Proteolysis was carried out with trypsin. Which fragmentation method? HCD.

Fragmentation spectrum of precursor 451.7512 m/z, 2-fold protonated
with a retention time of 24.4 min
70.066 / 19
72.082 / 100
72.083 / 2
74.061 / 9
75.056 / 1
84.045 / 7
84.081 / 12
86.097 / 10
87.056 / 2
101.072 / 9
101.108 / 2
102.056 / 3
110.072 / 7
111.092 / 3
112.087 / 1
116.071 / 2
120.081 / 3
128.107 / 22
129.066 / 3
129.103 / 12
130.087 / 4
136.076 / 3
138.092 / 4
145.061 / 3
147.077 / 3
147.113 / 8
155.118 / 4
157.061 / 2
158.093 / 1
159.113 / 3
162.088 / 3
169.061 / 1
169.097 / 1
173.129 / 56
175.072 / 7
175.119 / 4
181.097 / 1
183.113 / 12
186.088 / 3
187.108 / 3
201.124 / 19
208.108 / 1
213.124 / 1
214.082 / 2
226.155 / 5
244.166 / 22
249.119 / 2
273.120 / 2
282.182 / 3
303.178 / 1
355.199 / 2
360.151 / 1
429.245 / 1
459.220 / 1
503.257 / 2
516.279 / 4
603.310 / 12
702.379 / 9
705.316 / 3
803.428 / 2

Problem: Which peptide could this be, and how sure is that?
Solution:
#1 VTVSSGQPK - 99%

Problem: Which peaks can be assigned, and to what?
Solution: [(72.082, "Imm-V"), (173.129, "a2"), (244.166, "y2"), (70.066, "Imm-P"), (201.124, "b2"), (84.081, "Imm-K-NH3"), (129.103, "y1-H2O"), (183.113, "b2-H2O"), (603.310, "y6"), (702.379, "y7"), (101.072, "Imm-Q"), (74.061, "Imm-T"), (147.113, "y1"), (84.045, "Imm-Q-NH3"), (175.072, "int SS"), (226.155, "y2-H2O"), (130.087, "y1-NH3"), (516.279, "y5"), (159.113, "int VS-CO"), (145.061, "int SG"), (187.108, "int VS"), (147.077, "int SS-CO"), (186.088, "int GQ"), (282.182, "b3-H2O"), (101.108, "Imm-K"), (157.061, "int SS-H2O"), (803.428, "y8"), (273.120, "int SGQ"), (355.199, "y3-NH3"), (169.097, "int VS-H2O"), (429.245, "y4"), (360.151, "int SSGQ"), (158.093, "int GQ-CO")]

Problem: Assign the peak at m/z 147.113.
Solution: Assignment for m/z 147.113: y1, i.e. the last residue (K), charge 1+.

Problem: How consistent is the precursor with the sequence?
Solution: m/z calculated: 451.7507. Resulting error: +1.1 ppm.